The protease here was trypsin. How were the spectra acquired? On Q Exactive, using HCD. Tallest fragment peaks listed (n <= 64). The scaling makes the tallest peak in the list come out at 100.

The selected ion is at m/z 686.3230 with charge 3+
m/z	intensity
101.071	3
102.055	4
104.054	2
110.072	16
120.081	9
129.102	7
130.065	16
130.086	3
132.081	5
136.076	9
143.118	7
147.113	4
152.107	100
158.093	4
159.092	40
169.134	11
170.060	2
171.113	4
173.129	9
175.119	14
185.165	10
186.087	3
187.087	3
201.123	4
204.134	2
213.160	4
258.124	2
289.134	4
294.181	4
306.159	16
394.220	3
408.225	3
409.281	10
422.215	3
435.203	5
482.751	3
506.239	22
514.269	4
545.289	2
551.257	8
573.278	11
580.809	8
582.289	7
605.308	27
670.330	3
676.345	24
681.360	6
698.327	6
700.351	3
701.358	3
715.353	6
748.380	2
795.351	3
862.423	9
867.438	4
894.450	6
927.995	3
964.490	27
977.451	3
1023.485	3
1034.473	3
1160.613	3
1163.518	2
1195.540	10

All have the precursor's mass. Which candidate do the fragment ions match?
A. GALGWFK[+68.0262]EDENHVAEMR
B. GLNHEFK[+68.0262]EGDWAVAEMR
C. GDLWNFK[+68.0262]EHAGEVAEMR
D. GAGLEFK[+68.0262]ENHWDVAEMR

Choice B, GLNHEFK[+68.0262]EGDWAVAEMR.

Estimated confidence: 0.99
Labelled peaks: 159.092 immonium W; 605.308 y5; 676.345 y6; 506.239 y4; 306.159 y2; 110.072 immonium H; 175.119 y1; 1195.540 b10; 862.423 y7; 120.081 immonium F; 551.257 b5; 143.118 a2; 698.327 b6; 894.450 b7; 435.203 y3; 158.093 y1-NH3; 289.134 y2-NH3; 171.113 b2; 102.055 immonium E; 1023.485 b8; 1034.473 y9; 670.330 a6; 394.220 a4; 977.451 y8; 422.215 b4; 1163.518 y10; 104.054 immonium M; 258.124 internal WA